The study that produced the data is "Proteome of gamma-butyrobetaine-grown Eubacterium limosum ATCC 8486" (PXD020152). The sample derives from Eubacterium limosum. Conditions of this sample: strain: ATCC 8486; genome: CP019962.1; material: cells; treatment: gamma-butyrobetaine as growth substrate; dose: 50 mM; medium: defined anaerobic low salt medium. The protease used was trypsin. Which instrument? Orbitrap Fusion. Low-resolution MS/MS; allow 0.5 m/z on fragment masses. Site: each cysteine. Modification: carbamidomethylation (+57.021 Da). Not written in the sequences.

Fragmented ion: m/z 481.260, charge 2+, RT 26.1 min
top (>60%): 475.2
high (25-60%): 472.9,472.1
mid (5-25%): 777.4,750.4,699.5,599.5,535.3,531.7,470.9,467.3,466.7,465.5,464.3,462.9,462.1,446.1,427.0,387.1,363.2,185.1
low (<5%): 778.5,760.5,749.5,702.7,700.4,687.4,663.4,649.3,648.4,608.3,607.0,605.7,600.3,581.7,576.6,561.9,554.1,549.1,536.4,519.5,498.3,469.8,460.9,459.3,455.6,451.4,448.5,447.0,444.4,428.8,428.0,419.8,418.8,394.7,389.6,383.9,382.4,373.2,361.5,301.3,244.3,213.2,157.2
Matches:
1) AIELATGMR [99%]
Modified residues: none; Monoisotopic mass: 960.5063 Da; Matched intensity: 23%; Residues whose order the peaks leave open: A1-I2, G7-R9
Annotated peaks: y3 363.2, y4 464.3, y5 535.3, y6 648.4, y7 777.4, b2 185.1, b5 498.3, b6 599.5, p-H2O++ 472.1, y5 isotope 536.4, b6 isotope 600.3, y7 isotope 778.5